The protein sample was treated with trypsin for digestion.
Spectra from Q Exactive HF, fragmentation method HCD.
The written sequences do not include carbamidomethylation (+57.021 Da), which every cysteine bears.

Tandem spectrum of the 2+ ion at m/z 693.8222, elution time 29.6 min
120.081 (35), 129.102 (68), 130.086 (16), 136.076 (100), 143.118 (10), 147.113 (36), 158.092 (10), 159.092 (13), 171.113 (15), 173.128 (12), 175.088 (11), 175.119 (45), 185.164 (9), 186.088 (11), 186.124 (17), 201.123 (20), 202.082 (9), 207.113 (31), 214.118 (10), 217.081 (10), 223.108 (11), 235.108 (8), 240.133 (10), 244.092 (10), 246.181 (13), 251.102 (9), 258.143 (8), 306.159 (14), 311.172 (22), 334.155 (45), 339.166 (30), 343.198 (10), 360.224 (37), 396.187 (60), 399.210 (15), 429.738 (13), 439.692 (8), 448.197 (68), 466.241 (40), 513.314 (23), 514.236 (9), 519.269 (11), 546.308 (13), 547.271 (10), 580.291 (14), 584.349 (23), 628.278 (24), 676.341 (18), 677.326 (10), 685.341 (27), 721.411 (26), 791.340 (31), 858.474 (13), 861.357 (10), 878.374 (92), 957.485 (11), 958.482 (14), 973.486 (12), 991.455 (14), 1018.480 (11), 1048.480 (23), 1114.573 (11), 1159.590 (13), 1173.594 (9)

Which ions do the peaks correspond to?
175.119  y1 +R
399.210  y3 +SH
514.236  y4 +D
628.278  y5 +N
791.340  y6 +Y
878.374  y7 +S
439.692  y7^2
991.455  y8 +L
1048.480  y9 +G
339.166  b3 +[-17.0265]-QNL
396.187  b4 +G
158.092  y1-NH3
311.172  a3
240.133  int(GLS-H2O)
258.143  int(GLS)
136.076  imm. Y

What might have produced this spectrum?
[-17.0265]-QNLGLSYNDSHR (secure)

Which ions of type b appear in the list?
b3 and b4.

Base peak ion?
The signal at m/z 136.076 corresponds to imm. Y, namely the immonium ion of tyrosine.

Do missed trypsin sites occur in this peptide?
No missed cleavages.